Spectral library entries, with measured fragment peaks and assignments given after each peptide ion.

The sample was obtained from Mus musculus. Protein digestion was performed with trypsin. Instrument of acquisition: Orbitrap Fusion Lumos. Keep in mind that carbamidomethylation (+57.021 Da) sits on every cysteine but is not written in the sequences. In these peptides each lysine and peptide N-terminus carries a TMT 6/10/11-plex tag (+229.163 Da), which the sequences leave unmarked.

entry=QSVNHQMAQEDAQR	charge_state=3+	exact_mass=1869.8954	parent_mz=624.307
|Mass|rel_int|ion|
|-----|-----|-----|
|133.043|83||
|154.123|66||
|175.119|257|y1|
|175.157|71||
|206.547|63||
|221.085|90||
|225.043|136||
|230.171|495|cleaved tag|
|237.168|143||
|239.095|135||
|358.230|162|b1|
|367.229|162||
|374.215|325|y3|
|375.709|139||
|376.276|407||
|384.222|65||
|386.272|61||
|398.219|267|b5++|
|406.733|185||
|424.716|176||
|438.267|228||
|438.714|273||
|445.261|201|b2|
|453.736|89|b6-NH3++|
|462.249|225|b6++|
|473.329|1000||
|480.232|64||
|505.261|68||
|514.742|74||
|516.337|77|a3|
|517.721|90||
|537.336|250||
|544.330|217|b3|
|546.250|165||
|546.752|169||
|564.301|73||
|574.379|113||
|585.320|113||
|596.374|72||
|597.299|96||
|602.972|196||
|603.273|136||
|617.269|195||
|653.795|132||
|658.373|680|b4|
|688.422|146||
|745.352|75||
|746.343|110|y6|
|757.441|68||
|795.434|107|b5|
|817.379|261|y7|
|826.397|137||
|838.954|64||
|859.395|146||
|876.420|100||
|890.467|68||
|931.462|67||
|942.428|62||
|948.422|259|y8|
|1008.030|62||
|1076.477|97|y9|
|1090.558|89||
|1205.544|66||
|1233.538|63||
END
ID confidence: 99%

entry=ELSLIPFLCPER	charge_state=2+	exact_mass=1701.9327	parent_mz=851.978
|Mass|rel_int|ion|
|-----|-----|-----|
|120.081|249|immonium F|
|133.043|83|immonium C(cam)|
|136.076|136||
|173.150|102||
|175.119|342|y1|
|188.160|128||
|195.088|55||
|199.108|65|internal PE-CO|
|201.124|127|internal LS|
|217.134|199|internal PF-CO|
|226.119|56||
|227.103|109|internal PE|
|230.171|1000|cleaved tag|
|239.176|100||
|245.129|272|internal PF|
|248.181|240||
|296.198|68|internal LSL-H2O|
|313.208|76||
|314.208|123|internal LSL|
|331.219|371|a1|
|341.183|59||
|343.255|66||
|358.213|161|internal IPF|
|359.214|561|b1|
|376.276|424||
|384.189|287|y3-NH3|
|384.245|61||
|390.170|57||
|401.215|193|y3|
|427.234|85||
|444.302|94|a2|
|472.298|265|b2|
|489.360|70||
|490.251|107||
|518.243|144|internal PFLC|
|529.318|64||
|531.336|135|a3|
|541.320|161|b3-H2O|
|544.219|125|y4-NH3|
|559.330|655|b3|
|560.398|86||
|561.245|71|y4|
|606.359|61||
|627.650|63||
|644.418|163|a4|
|646.340|153||
|652.424|102||
|654.404|229|b4-H2O|
|672.414|770|b4|
|674.332|58|y5|
|785.498|595|b5|
|819.980|99||
|901.424|93|y7-NH3|
|918.451|591|y7|
|1029.618|63|b7|
|1031.536|63|y8|
|1144.616|103|y9|
|1231.650|143|y10|
|1344.736|204|y11|
|1473.780|69||
|1544.814|83||
|1545.816|274||
|1546.817|309||
|1548.822|191||
END
ID confidence: 99%

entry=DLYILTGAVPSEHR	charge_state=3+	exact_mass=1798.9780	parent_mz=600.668
|Mass|rel_int|ion|
|-----|-----|-----|
|120.081|53||
|136.076|155|immonium Y|
|158.093|36|y1-NH3|
|159.077|73|internal TG|
|159.092|45||
|175.119|264|y1|
|197.129|74|internal VP|
|215.140|30|internal LT|
|230.114|77|internal TGA|
|230.171|266|cleaved tag|
|248.181|198||
|252.146|43||
|254.151|30||
|295.152|61|y2-NH3|
|301.244|47||
|312.179|234|y2|
|313.157|79|y5++|
|329.240|74||
|345.198|137|b1|
|367.230|29||
|376.277|93||
|401.753|28||
|415.751|30||
|423.200|28||
|428.308|36||
|430.288|66|a2|
|442.324|52||
|451.194|35|internal PSEH|
|458.282|300|b2|
|465.779|56||
|468.221|41||
|477.324|50||
|480.272|90||
|480.294|42||
|488.785|32||
|494.290|32||
|495.289|41||
|513.360|32||
|528.254|128|y4|
|530.305|51||
|544.302|76||
|565.274|47||
|574.377|71||
|593.351|95|a3|
|607.296|32|y5-H2O|
|608.280|111|y5-NH3|
|621.346|1000|b3|
|625.307|680|y5|
|635.354|35||
|644.360|48||
|685.393|37||
|706.436|80|a4|
|714.436|58||
|724.376|59|y6|
|734.430|778|b4|
|749.441|44||
|795.412|48|y7|
|847.514|163|b5|
|852.434|165|y8|
|953.481|134|y9|
|987.572|42|b7-H2O|
|1005.583|60|b7|
|1066.561|31|y10|
|1076.618|53|b8|
END
ID confidence: 99%

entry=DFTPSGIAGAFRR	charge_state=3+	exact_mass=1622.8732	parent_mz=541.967
|Mass|rel_int|ion|
|-----|-----|-----|
|120.081|196|immonium F|
|136.076|53||
|143.118|54||
|146.097|47||
|158.093|38|y1-NH3|
|159.092|154||
|167.082|78||
|175.119|367|y1|
|188.160|44||
|224.103|82|internal PSG-H2O|
|230.171|408|cleaved tag|
|235.119|45||
|242.114|41|internal PSG|
|248.181|1000||
|273.213|71||
|287.151|41||
|327.203|40||
|331.219|87|y2|
|339.196|104|y6++|
|345.198|412|b1|
|359.214|150||
|376.277|174||
|424.250|42|y8++|
|432.236|37|internal GAFR|
|450.247|75||
|456.266|127||
|464.271|189|a2|
|473.329|110||
|492.266|439|b2|
|503.274|68||
|516.292|132|y10++|
|521.284|115||
|522.335|55||
|549.288|106||
|549.325|45|y4|
|565.320|124|a3|
|570.382|51||
|570.862|69||
|574.305|44||
|575.304|119|b3-H2O|
|589.321|164|y5-NH3|
|593.314|646|b3|
|606.348|99|y5|
|617.311|48||
|617.353|64||
|635.364|54||
|640.350|98|y12++|
|641.857|136||
|660.359|245|y6-NH3|
|677.385|166|y6|
|689.387|40||
|733.883|42||
|733.932|41||
|734.391|75||
|777.399|113|b5|
|806.426|58|a6|
|816.410|70|b6-H2O|
|830.464|63|y8-NH3|
|834.420|408|b6|
|857.464|44||
|875.475|67||
|917.496|66|y9-NH3|
|1014.549|80|y10-NH3|
|1031.575|55|y10|
END
ID confidence: 99%

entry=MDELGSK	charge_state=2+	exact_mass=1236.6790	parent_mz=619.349
|Mass|rel_int|ion|
|-----|-----|-----|
|120.081|131||
|124.087|120||
|136.076|67||
|157.016|62||
|158.093|70||
|159.092|161||
|169.134|81||
|173.011|58||
|174.973|66||
|175.119|139||
|187.027|83||
|188.160|84||
|213.043|69||
|215.022|73||
|229.167|57||
|230.171|1000|cleaved tag|
|248.181|203||
|259.170|358||
|283.122|85||
|283.159|153||
|295.086|78||
|297.137|66||
|307.099|63||
|307.159|226||
|324.114|67||
|325.096|66||
|325.111|197||
|325.133|300||
|325.169|499||
|325.220|111||
|333.216|66|a1|
|343.144|85||
|343.162|69||
|343.180|110||
|360.117|209||
|361.112|61||
|361.190|131||
|363.152|59||
|376.277|372|y1|
|378.127|267||
|381.178|74||
|393.234|91||
|399.188|424||
|405.213|67||
|417.199|85||
|463.309|67|y2|
|476.239|264|b2|
|505.320|57||
|520.330|137|y3|
|561.357|76||
|565.246|248||
|565.374|59||
|566.369|107||
|577.286|78|a3|
|583.262|65||
|601.293|58||
|605.282|216|b3|
|633.415|136|y4|
|718.366|96|b4|
|732.417|62||
|762.460|61|y5|
|775.387|63|b5|
|1079.561|110||
|1080.562|220||
END
ID confidence: 99%

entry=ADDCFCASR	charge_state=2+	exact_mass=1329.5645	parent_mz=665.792
|Mass|rel_int|ion|
|-----|-----|-----|
|120.081|421|immonium F|
|133.043|172|immonium C(cam)|
|136.076|259||
|156.077|64||
|158.093|210|y1-NH3|
|162.091|130||
|167.082|317||
|175.119|705|y1|
|178.303|69||
|188.160|84||
|193.097|68||
|224.618|71||
|230.171|1000|cleaved tag|
|245.125|92|y2-NH3|
|245.182|83||
|248.180|81||
|272.172|69||
|273.213|125|a1|
|275.176|422||
|276.167|108||
|286.155|89||
|301.208|62|b1|
|303.170|94||
|308.107|79||
|314.150|334||
|371.172|407||
|376.276|225||
|383.216|143||
|416.235|158|b2|
|459.240|64||
|459.276|82||
|476.193|86|y4-NH3|
|509.295|65||
|516.263|71||
|517.872|62||
|531.262|486|b3|
|548.288|77||
|579.326|64||
|587.301|91||
|596.363|71||
|600.283|106||
|621.080|63||
|657.864|108||
|661.380|93||
|688.347|214||
|691.294|460|b4|
|800.319|484|y6|
|810.366|170|a5|
|838.363|194|b5|
|845.889|71||
|907.381|100||
|915.347|251|y7|
|928.502|61||
|970.393|136|a6|
|998.391|145|b6|
|1010.465|74||
|1011.468|81||
|1101.405|103||
|1172.447|89||
|1172.551|105||
|1173.448|393||
|1174.553|68||
|1175.548|79||
|1176.450|195||
END
ID confidence: 99%